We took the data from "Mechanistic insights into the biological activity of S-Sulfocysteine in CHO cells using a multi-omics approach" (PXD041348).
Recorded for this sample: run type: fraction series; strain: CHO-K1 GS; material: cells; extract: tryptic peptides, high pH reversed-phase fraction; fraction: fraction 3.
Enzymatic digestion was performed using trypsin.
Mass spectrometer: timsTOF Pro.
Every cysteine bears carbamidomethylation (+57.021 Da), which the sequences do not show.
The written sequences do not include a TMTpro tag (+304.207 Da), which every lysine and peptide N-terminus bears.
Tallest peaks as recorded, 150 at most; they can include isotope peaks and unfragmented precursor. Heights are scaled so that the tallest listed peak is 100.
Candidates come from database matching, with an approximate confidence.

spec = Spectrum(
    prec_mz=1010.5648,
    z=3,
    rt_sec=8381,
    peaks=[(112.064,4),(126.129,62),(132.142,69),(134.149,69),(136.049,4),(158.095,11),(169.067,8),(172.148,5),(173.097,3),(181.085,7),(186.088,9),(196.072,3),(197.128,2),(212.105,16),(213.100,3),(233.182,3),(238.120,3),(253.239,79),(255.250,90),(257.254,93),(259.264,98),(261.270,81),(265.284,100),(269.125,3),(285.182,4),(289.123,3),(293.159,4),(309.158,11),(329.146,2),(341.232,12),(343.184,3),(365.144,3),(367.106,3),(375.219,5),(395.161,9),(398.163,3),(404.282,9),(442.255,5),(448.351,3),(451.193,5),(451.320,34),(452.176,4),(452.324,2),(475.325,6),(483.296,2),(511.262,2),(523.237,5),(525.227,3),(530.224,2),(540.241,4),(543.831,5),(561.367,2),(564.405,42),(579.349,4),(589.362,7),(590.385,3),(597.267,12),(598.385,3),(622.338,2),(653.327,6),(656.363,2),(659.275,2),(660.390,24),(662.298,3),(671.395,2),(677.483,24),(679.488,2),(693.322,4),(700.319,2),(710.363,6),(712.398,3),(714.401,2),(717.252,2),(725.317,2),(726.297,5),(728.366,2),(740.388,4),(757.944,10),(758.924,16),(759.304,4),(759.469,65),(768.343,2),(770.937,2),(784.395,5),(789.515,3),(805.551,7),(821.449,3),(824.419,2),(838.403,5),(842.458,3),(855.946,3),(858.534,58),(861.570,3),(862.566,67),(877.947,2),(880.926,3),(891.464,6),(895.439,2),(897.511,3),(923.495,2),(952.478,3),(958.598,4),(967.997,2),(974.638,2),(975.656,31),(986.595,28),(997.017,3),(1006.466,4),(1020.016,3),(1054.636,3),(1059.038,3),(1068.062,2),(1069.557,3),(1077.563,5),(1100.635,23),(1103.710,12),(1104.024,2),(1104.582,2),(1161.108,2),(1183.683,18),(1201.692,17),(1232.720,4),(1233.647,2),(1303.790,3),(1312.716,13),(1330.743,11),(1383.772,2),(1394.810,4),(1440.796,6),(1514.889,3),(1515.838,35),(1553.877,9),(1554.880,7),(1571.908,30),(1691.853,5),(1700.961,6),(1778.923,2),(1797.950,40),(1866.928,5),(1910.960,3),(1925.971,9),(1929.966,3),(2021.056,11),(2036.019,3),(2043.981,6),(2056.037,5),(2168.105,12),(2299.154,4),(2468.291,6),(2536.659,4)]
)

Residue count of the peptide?
A total of 23 residues.

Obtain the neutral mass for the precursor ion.
3028.673 Da, which is the difference m/z − 1.00728 multiplied by 3.

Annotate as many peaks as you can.
451.32 → y1
564.41 → y2
677.48 → y3
805.55 → y4
862.57 → y5
975.66 → y6
1103.71 → y7
1303.79 → y9
1514.89 → y11
757.94 → y11(2+)
1571.91 → y12
404.28 → b1
475.33 → b2
589.36 → b3
660.39 → b4
759.47 → b5
858.53 → b6
986.60 → b7
1100.64 → b8
1201.69 → b9
1330.74 → b10
1515.84 → b12
1797.95 → b15
2168.11 → b18
1553.88 → y12-18
1077.56 → y17-18(2+)
1183.68 → b9-18
1312.72 → b10-18
1440.80 → b11-18
561.37 → a3
958.60 → a7
186.09 → int AN
212.11 → int PN
269.13 → int GPN
329.15 → int AEQ
540.24 → int PNAEQ
653.33 → int PNAEQL
126.13 → reporter ion
132.14 → reporter ion
134.15 → reporter ion
452.32 → y1 M+1
1554.88 → y12-18 M+1

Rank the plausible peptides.
VANAVVQNTEQGPNAEQLGQLLK
How sure: firm, 99%

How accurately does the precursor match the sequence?
The error is -2.5 ppm relative to the theoretical m/z of 1010.5674.

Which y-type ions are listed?
y1, y2, y3, y4, y5, y6, y7, y9, y11 and y12.

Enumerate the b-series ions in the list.
b1, b2, b3, b4, b5, b6, b7, b8, b9, b10, b12, b15 and b18.